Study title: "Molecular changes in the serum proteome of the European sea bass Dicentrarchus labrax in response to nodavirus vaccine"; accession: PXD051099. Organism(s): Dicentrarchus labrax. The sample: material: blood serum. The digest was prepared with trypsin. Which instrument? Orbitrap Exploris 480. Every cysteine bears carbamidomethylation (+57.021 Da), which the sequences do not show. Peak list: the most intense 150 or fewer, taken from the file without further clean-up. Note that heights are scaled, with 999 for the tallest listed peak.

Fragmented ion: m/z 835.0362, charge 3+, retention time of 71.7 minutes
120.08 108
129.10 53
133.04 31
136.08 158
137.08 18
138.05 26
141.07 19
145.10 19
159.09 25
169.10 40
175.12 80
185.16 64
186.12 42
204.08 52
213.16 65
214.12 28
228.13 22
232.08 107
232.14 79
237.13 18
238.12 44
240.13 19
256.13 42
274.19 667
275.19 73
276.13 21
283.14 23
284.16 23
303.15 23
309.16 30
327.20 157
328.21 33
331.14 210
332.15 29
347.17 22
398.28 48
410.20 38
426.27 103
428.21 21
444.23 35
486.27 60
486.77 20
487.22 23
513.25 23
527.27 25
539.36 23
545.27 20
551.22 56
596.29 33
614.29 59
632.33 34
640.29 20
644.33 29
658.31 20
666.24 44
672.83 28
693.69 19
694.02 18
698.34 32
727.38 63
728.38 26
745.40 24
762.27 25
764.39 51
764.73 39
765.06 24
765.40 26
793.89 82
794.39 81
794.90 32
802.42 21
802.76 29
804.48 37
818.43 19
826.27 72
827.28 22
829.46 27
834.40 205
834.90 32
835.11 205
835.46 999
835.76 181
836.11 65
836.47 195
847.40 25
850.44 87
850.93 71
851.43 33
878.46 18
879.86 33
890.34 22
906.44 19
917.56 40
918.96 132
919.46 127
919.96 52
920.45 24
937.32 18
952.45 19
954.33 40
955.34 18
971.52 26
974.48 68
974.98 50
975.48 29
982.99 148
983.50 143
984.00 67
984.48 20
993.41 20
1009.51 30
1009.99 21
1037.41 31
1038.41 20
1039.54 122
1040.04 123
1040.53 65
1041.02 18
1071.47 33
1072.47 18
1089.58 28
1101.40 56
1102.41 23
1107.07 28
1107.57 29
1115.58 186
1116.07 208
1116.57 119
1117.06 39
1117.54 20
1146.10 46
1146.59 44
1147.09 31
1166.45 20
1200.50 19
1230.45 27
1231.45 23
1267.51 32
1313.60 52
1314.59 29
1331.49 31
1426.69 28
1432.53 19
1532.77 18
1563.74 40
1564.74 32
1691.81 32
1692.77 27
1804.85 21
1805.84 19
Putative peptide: CAVITSIPASATTEFQCN[+0.9840]GM[+15.9949]DGR [high]
Mods: deamidation on N18 and oxidation on M20; Elemental formula: C101H163N29O39S3; Calculated monoisotopic mass: 2502.0825 Da; Intensity explained: 18%; Backbone bonds with an ion: 16 of 22; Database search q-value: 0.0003; Organism: Dicentrarchus labrax; Order not fixed by the main ion series: C1-A2, S6-I7, P8-A11, G19-M20
Peak annotations: 331.14 b3, 120.08 Imm-F, 232.08 b2, 175.12 y1, 232.14 y2, 826.27 y7, 727.38 b7-18, 614.29 b6-18, 551.22 y5, 1101.40 y9, 204.08 a2, 666.24 y6, 238.12 int(PAS-18), 256.13 int(PAS), 954.33 y8, 444.23 b4, 879.86 y16^2, 133.04 a1, 1037.41 y9-64, 1331.49 y11, 332.15 int(TTE), 1230.45 y10, 728.38 b7-18 isotope, 527.27 b5-18, 745.40 b7, 1102.41 y9 isotope, 303.15 a3, 890.34 y8-64, 827.28 y7 isotope, 347.17 y3, 428.21 int(PASAT), 1038.41 y9-64 isotope, 545.27 b5, 1166.45 y10-64, 1432.53 y12, 937.32 y8-17, 955.34 y8 isotope